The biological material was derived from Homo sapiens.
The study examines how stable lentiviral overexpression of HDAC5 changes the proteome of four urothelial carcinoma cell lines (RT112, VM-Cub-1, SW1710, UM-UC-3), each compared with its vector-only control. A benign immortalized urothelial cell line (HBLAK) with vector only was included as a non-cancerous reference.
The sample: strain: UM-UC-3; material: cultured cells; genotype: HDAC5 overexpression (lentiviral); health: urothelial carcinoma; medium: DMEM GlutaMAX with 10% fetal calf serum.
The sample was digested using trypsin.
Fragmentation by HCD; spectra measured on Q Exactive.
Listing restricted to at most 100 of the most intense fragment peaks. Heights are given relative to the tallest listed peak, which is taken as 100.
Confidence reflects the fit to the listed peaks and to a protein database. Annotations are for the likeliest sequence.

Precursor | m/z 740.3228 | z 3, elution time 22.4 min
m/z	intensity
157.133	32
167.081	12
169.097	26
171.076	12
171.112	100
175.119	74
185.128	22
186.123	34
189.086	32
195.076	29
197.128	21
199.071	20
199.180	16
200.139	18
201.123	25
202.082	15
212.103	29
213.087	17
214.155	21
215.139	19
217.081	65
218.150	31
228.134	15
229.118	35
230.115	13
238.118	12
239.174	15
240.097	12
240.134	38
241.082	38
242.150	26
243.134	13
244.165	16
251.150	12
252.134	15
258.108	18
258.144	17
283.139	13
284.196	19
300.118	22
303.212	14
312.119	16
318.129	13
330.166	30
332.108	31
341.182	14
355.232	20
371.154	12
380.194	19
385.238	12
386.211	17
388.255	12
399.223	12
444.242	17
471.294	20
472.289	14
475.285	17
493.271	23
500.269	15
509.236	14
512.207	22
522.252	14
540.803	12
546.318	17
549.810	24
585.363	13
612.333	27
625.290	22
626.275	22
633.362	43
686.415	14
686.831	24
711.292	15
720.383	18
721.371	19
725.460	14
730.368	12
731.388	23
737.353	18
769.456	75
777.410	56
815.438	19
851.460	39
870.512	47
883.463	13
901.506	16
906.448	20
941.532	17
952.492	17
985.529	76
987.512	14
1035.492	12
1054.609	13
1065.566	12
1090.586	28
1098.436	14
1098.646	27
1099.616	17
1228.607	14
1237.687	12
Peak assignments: 189.09 -> a2, 199.07 -> b2-H2O, 200.14 -> y2-H2O, 201.12 -> y2-NH3, 217.08 -> b2, 218.15 -> y2, 332.11 -> b3, 388.26 -> y4, 475.29 -> y5, 546.32 -> y6, 633.36 -> y7, 711.29 -> b7, 720.38 -> y8, 777.41 -> y9, 906.45 -> y10, 1035.49 -> y11
Interpretation: SEDPPGQEAGSEEEGSSASGLAK 0.99
Modified residues: none
Chemical formula: C88H139N25O42
Intensity explained: 19%
Backbone bonds with an ion: 12 of 22
Source protein: Clustered mitochondria protein homolog (CLUH, O75153)
Taxon: Homo sapiens
Observed mass: 2217.947 Da
Residues the ladder does not order: S1-E2, P4-Q7, E8-E12, G20-L21, A22-K23